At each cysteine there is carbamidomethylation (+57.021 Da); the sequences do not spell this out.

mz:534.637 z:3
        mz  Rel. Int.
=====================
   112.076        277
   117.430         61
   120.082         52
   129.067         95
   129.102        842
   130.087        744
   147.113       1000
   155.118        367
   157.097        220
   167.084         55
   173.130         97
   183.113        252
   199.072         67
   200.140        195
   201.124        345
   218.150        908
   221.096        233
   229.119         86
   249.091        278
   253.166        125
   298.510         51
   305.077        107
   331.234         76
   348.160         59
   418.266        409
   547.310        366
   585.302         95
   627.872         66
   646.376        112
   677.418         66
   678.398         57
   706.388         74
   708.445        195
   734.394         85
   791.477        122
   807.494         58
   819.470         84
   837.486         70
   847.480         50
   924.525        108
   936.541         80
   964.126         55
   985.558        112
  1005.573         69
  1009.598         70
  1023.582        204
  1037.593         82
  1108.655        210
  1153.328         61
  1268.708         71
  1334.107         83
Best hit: M[Oxidation]TVLRPELVESLAK (confidence 99%)
Chemical formula: C70H124N18O22S | Theoretical neutral mass: 1600.8858 Da | Explained intensity: 60% | Protein's organism: Sordaria macrospora | Observed mass: 1600.889 Da | Stretches of unproven order: M1-T2, L4-R5, P6-L8
Identified fragments: 129.102 (y1-18); 130.087 (y1-17); 147.113 (y1); 200.140 (y2-18); 201.124 (y2-17); 218.150 (y2); 221.096 (a2); 229.119 (internal-VE); 249.091 (b2); 331.234 (y3); 348.160 (b3); 418.266 (y4); 547.310 (y5); 627.872 (y11^2); 646.376 (y6); 985.558 (y9)

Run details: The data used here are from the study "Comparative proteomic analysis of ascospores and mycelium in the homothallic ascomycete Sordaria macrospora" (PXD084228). The sample material stems from Sordaria macrospora. Conditions of this sample: genotype: wild type; medium: SWG medium. The protease used was trypsin. These are HCD spectra acquired on Q Exactive HF.